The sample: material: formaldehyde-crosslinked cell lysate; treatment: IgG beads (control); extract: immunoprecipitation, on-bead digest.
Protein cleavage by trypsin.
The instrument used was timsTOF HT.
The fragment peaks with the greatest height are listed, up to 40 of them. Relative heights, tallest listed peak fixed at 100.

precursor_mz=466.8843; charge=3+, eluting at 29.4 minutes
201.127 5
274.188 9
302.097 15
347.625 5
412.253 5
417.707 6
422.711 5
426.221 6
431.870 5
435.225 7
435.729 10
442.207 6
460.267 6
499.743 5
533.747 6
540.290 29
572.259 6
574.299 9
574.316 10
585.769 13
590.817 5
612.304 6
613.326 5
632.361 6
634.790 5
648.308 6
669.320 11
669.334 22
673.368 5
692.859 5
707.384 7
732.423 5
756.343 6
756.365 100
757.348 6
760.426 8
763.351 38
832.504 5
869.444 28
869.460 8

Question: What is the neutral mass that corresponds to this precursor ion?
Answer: 1397.631 Da, obtained as 3 × (m/z − 1.00728).

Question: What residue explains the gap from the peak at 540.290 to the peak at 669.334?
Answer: With a residue mass of 129.043, glutamate (E) matches the gap of 129.044.

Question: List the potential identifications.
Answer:
1. DLDGEISEEHVR [high]

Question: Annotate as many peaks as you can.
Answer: 274.188 = y2, 540.290 = y4, 669.334 = y5, 756.365 = y6, 869.444 = y7, 435.225 = y7^2, 499.743 = y8^2, 585.769 = y10^2, 426.221 = y7-H2O^2, 201.127 = a2, 302.097 = internal DGE

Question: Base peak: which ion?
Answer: You are looking at y6 at m/z 756.365, which corresponds to the last 6 residues (SEEHVR), charge 1+.

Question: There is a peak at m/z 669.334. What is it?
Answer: The peak at m/z 669.334 comes from y5, that is, the last 5 residues (EEHVR), charge 1+.